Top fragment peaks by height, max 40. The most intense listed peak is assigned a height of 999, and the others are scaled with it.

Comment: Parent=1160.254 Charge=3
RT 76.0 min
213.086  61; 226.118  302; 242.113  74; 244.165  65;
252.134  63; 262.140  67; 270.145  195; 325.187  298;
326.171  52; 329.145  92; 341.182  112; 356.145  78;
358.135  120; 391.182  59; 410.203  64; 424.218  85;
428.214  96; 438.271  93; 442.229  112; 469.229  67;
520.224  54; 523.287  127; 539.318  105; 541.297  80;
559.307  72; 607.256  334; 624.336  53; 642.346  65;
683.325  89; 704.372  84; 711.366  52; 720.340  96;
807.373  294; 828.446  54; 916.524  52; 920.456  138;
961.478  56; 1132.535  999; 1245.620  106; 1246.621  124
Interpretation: VSTASLTSVDPAGHIIDLVNDQLPDISISEEDK - highly likely, 90%
Modified residues: none; Monoisotopic mass: 3477.7363 Da; Explained intensity: 72%; Source protein: Inositol 1,4,5-triphosphate receptor associated 1 (IRAG1, Q9Y6F6); Taxon: Homo sapiens; Order not fixed by the main ion series: V1-L6, T7-D10, P11-Q22, P24-D25, D32-K33
Assigned peaks:
mz,ion
1132.535,y_10
607.256,y_5
226.118,int(PAG)
807.373,y_7
270.145,b_3-H2O
920.456,y_8
1246.621,y_11 M+1
358.135,int(NDQ)
341.182,b_4-H2O
442.229,int(DLVN)
1245.620,y_11
720.340,y_6
428.214,b_5-H2O
329.145,int(VND)
541.297,b_6-H2O
559.307,b_6
262.140,y_2
642.346,b_7-H2O
213.086,int(DP)
391.182,y_3
961.478,b_10
828.446,b_9-H2O
520.224,y_4
326.171,int(LPD)

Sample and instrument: The sample derives from Homo sapiens. Sample conditions: clinical group: histologically normal; time: adult; material: platelets; extract: basic reversed-phase peptide fractionation; method: basic reversed-phase fractionation, LTQ Orbitrap Velos; fraction: 22. For digestion, trypsin was used. Fragment ions were generated by HCD.